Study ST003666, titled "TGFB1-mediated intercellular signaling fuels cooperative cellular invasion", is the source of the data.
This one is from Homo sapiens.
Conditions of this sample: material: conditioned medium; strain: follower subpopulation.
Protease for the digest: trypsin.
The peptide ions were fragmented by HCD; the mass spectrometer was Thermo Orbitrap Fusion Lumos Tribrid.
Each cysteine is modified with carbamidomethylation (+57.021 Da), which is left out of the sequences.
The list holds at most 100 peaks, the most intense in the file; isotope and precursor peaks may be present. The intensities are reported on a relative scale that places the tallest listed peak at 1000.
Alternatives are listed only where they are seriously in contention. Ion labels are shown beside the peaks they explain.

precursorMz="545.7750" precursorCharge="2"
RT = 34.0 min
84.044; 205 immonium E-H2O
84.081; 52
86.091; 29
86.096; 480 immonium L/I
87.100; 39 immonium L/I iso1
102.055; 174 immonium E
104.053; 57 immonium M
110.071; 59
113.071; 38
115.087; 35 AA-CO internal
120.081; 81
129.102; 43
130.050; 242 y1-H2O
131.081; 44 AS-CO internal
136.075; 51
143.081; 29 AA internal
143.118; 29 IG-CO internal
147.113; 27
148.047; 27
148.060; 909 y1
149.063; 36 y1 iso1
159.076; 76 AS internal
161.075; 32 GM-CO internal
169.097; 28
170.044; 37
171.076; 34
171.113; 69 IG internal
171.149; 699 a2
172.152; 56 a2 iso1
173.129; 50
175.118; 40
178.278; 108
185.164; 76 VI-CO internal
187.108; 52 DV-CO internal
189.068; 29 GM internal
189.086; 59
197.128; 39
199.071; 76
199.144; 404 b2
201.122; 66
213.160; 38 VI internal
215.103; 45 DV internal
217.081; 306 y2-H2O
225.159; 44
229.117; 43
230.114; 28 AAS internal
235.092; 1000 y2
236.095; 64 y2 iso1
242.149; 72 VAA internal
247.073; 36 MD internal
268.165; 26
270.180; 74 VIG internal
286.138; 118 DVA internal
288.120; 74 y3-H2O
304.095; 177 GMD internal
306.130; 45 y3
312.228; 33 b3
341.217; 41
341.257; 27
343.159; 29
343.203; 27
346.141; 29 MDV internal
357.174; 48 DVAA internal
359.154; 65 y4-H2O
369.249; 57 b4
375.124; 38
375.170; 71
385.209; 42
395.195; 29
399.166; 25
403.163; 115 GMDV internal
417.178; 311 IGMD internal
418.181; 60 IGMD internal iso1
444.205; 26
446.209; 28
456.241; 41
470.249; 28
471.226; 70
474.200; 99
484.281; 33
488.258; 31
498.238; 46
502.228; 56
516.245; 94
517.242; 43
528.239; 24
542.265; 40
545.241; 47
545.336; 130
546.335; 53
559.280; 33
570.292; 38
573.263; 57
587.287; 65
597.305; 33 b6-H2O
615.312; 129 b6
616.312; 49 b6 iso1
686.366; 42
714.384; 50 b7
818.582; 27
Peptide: VVIGMDVAASE 0.99
Chemical formula: C46H79N11O17S | Precursor error: -2.0 ppm | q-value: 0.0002